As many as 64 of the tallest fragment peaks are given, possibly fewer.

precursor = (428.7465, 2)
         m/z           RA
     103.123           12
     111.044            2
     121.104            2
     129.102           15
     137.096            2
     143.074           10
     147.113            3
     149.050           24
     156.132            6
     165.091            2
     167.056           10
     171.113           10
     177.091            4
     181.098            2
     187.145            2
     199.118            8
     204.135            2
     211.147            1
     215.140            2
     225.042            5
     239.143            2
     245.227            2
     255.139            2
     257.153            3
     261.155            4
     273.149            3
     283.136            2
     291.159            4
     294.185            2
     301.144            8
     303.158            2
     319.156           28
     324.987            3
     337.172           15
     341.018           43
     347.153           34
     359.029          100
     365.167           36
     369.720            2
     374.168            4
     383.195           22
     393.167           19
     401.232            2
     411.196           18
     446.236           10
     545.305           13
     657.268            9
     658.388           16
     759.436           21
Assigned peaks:
ion	m/z
y1-H2O	129.102
y1	147.113
a2	171.113
b2-H2O	181.098
y2	204.135
y3	261.155
b3-H2O	294.185
y5	446.236
y6	545.305
y7	658.388
y8	759.436
First choice: PTIVNAGGK
Est. probability: 90%
Runners-up: nothing close
PTMs: none
Error: -3.5 ppm
Backbone bonds with an ion: 7 of 8
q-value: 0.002
Order taken from the database: N5-A6

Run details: The digest was prepared with trypsin.